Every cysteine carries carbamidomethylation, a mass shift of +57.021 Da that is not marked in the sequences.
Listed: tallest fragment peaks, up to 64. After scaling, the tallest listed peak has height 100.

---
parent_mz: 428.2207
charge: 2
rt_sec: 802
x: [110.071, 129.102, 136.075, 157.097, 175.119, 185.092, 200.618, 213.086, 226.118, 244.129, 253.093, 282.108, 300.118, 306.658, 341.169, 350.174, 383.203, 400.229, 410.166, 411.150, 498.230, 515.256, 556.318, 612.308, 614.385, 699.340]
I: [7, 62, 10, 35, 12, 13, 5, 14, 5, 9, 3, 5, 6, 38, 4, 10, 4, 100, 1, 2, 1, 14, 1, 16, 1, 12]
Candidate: GVSPDPQR
Estimated confidence: 0.99
Also possible: nothing close
PTMs: none; Molecular formula: C35H58N12O13; Bond coverage: 5 of 7; Species: Mycolicibacterium smegmatis
Fragment ions:
m/z 129.102: a2
m/z 157.097: b2
m/z 175.119: y1
m/z 185.092: SP internal
m/z 213.086: PD internal
m/z 226.118: b3-H2O
m/z 244.129: b3
m/z 282.108: SPD-H2O internal
m/z 300.118: SPD internal
m/z 306.658: y5++
m/z 341.169: y6-H2O++
m/z 350.174: y6++
m/z 383.203: y3-NH3
m/z 400.229: y3
m/z 498.230: y4-NH3
m/z 515.256: y4
m/z 612.308: y5
m/z 699.340: y6

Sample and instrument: The sample was prepared from Mycolicibacterium smegmatis. Anti-FLAG M2 resin immunoprecipitation from lysates, elution with 3x FLAG peptide, tryptic digestion; nanoLC on Acclaim PepMap100 50 cm column coupled to Orbitrap Fusion Lumos, label-free. Sample conditions: material: cells; genotype: ApeB-FLAG; treatment: anhydrotetracycline induction; dose: 10 ng/mL anhydrotetracycline; time: stationary phase (24 h); medium: Middlebrook 7H9 with 0.2% glycerol and 0.05% Tween 80; extract: anti-FLAG immunoprecipitation eluate. The proteins were cleaved with trypsin. MS2 spectra: HCD, acquired on Orbitrap Fusion Lumos.